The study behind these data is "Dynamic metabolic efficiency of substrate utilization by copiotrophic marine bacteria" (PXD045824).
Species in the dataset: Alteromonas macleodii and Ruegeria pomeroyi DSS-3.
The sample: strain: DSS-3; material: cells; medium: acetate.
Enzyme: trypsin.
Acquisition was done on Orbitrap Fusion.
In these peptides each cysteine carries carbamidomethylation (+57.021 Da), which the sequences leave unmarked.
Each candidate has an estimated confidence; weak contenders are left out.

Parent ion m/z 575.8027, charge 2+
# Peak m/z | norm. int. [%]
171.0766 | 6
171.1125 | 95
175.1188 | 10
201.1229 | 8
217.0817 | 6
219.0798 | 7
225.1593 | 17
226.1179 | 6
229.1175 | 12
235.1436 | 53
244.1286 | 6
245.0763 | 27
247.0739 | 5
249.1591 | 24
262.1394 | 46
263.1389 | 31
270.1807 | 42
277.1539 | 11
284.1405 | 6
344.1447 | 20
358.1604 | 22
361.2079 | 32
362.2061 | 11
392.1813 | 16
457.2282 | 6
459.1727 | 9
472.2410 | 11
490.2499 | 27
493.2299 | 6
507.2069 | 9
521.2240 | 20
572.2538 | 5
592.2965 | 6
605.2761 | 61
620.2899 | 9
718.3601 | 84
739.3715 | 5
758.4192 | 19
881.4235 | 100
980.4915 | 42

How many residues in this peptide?
Length: 10 residues.

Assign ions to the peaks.
262.14 is y2; 361.21 is y3; 490.25 is y4; 605.28 is y5; 718.36 is y6; 881.42 is y7; 980.49 is y8; 171.11 is b2; 270.18 is b3; 244.13 is y2-H2O; 472.24 is y4-H2O; 201.12 is internal ID-CO; 217.08 is internal DE-CO; 229.12 is internal ID; 235.14 is internal VY-CO; 245.08 is internal DE; 249.16 is internal YI-CO; 263.14 is internal VY; 277.15 is internal YI; 344.14 is internal DEV; 358.16 is internal IDE; 392.18 is internal YID; 457.23 is internal IDEV; 459.17 is internal DEVD; 521.22 is internal YIDE

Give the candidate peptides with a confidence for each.
1. GIVYIDEVDK, probability 99%

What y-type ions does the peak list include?
y2, y3, y4, y5, y6, y7 and y8.

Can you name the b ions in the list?
b2 and b3.